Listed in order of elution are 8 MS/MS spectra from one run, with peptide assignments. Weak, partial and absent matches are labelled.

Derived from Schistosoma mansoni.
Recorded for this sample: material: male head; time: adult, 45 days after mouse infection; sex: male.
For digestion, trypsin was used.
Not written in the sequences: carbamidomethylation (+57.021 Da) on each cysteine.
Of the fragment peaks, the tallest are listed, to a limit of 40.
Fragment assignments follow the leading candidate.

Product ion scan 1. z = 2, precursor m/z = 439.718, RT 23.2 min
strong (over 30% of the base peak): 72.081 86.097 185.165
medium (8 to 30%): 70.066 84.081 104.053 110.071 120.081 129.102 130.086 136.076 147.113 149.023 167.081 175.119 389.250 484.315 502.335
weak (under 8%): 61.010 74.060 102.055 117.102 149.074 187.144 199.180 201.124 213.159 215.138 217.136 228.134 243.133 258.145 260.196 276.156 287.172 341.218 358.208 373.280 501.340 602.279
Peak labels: 72.081 (immonium V), 86.097 (immonium L/I), 185.165 (a2), 129.102 (y1-18), 104.053 (immonium M), 147.113 (y1), 84.081 (immonium K-17), 130.086 (y1-17), 213.159 (b2), 602.279 (y6-64), 358.208 (y4-64), 215.138 (int. LE-28), 102.055 (immonium E), 287.172 (y3-64), 243.133 (int. LE)
Top hit: VLEDAGM(ox)K
Certainty: good
Also possible: n/a
Bond coverage: 2 of 7
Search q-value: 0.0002
Source protein: Putative heat shock protein 70 (Hsp70) (G4V910)

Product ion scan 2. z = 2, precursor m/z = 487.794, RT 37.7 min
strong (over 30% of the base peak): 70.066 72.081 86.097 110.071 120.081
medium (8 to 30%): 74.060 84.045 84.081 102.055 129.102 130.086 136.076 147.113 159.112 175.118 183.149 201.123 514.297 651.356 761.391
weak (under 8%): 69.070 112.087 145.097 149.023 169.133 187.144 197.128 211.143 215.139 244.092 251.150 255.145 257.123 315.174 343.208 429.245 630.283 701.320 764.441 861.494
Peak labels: 86.097 (immonium L/I), 70.066 (immonium P), 110.071 (immonium H), 175.118 (y1), 514.297 (y4), 651.356 (y5), 84.045 (immonium E-18), 102.055 (immonium E), 183.149 (a2), 861.494 (y7), 211.143 (b2), 112.087 (immonium R-17), 764.441 (y6), 251.150 (int. LH)
Top hit: IPLHPLER
Certainty: firm
Also possible: n/a
Bond coverage: 5 of 7
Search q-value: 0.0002

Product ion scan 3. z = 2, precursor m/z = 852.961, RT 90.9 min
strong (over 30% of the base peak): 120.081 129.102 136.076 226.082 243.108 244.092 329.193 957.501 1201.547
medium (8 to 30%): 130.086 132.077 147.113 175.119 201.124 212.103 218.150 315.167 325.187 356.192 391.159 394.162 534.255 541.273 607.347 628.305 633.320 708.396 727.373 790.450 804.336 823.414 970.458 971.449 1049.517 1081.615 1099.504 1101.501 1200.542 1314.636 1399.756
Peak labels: 957.501 (y9), 129.102 (y1-18), 136.076 (immonium Y), 147.113 (y1), 325.187 (int. LPN), 534.255 (y5), 633.320 (y6), 218.150 (y2), 130.086 (y1-17), 394.162 (int. TEY), 315.167 (y3-18), 201.124 (y2-17)
Top hit: KTEYLLPNIVNSDAK
Certainty: good
Also possible: n/a
Bond coverage: 5 of 14
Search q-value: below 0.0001
Source protein: Uncharacterized protein (A0A5K4FAK2)

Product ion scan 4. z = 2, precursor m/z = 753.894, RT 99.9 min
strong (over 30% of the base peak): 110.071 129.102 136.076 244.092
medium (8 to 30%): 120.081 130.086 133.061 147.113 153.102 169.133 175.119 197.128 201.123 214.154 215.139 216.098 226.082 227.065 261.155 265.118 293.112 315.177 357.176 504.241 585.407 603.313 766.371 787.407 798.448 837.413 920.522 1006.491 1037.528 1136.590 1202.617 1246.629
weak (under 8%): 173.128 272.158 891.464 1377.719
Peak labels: 244.092 (b2), 129.102 (y1-18), 136.076 (immonium Y), 357.176 (b3), 504.241 (y4), 147.113 (y1), 197.128 (int. IT-18), 201.123 (int. TV), 261.155 (y2), 130.086 (y1-17), 227.065 (b2-17), 1037.528 (y9), 766.371 (y6), 216.098 (a2), 837.413 (y7), 226.082 (b2-18), 215.139 (int. IT), 603.313 (y5), 1246.629 (b11), 173.128 (int. TV-28), 272.158 (int. TVA)
Top hit: DQLITVAYVNENK
Certainty: firm
Also possible: n/a
Bond coverage: 9 of 12
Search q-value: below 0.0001
Source protein: Uridylate-specific endoribonuclease (A0A5K4F6U3)

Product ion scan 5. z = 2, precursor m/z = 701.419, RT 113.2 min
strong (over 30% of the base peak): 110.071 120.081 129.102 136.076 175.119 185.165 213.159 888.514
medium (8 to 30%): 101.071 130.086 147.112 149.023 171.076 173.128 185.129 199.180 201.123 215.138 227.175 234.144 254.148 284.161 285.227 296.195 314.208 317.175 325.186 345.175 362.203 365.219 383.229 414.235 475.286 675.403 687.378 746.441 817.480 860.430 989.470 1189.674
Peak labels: 185.165 (a2), 213.159 (b2), 888.514 (y9), 129.102 (y1-18), 475.286 (y4), 383.229 (b4-18), 147.112 (y1), 345.175 (y3-17), 675.403 (y6), 201.123 (int. SI), 234.144 (y2), 817.480 (y8), 215.138 (int. IT), 746.441 (y7), 362.203 (y3), 130.086 (y1-17), 314.208 (b3), 173.128 (int. SI-28), 1189.674 (y12), 199.180 (int. LL-28), 227.175 (int. LL), 101.071 (immonium Q), 296.195 (b3-18), 185.129 (int. IA)
Top hit: VITSIAAASLLQSK
Certainty: firm
Also possible: n/a
Bond coverage: 10 of 13
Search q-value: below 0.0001
Source protein: ATP-diphosphohydrolase 1 (ATPDase1, Q7YTA4)

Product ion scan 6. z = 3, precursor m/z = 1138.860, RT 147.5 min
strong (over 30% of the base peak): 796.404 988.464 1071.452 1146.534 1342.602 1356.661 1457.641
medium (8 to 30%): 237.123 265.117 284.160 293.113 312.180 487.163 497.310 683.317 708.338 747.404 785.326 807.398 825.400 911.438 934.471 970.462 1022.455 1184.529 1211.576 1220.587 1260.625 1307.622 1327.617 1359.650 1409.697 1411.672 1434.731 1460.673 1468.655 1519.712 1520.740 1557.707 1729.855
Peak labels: 1457.641 (y12), 796.404 (y6), 1342.602 (y11), 988.464 (b9), 1071.452 (y8), 970.462 (b9-18), 284.160 (b3-18), 1468.655 (b13), 1184.529 (y9), 825.400 (b8), 312.180 (y2), 1411.672 (b12), 807.398 (b8-18), 911.438 (y7), 683.317 (y5)
Top hit: TVTLGEHSYPYYGINYVDGTLCDLNQEHR
Certainty: good
Also possible: n/a
Bond coverage: 12 of 28
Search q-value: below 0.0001

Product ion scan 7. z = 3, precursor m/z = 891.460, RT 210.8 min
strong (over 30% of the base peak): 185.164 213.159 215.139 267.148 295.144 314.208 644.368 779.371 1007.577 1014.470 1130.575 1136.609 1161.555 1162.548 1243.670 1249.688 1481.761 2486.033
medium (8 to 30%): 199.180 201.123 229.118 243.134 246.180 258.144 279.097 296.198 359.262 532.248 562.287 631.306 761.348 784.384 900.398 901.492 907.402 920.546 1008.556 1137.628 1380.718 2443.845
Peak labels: 213.159 (b2), 185.164 (a2), 1014.470 (b10), 1161.555 (b11), 1136.609 (y10), 1007.577 (y9), 1249.688 (y11), 314.208 (b3), 920.546 (y8), 246.180 (y2), 296.198 (b3-18), 359.262 (y3), 258.144 (int. SGI)
Top hit: VITLGEDGDNFYVIESGIYDIIVK
Certainty: good
Also possible: n/a
Bond coverage: 10 of 23
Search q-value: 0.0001
Source protein: cAMP-dependent protein kinase type II regulatory subunit (G4LV34)

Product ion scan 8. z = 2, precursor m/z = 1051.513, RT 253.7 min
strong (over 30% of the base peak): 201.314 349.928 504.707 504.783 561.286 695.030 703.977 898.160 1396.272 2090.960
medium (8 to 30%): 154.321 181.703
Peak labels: 561.286 (y5)
Top hit: DGLHILDSSENFNVLGDEK
Certainty: tentative
Also possible: n/a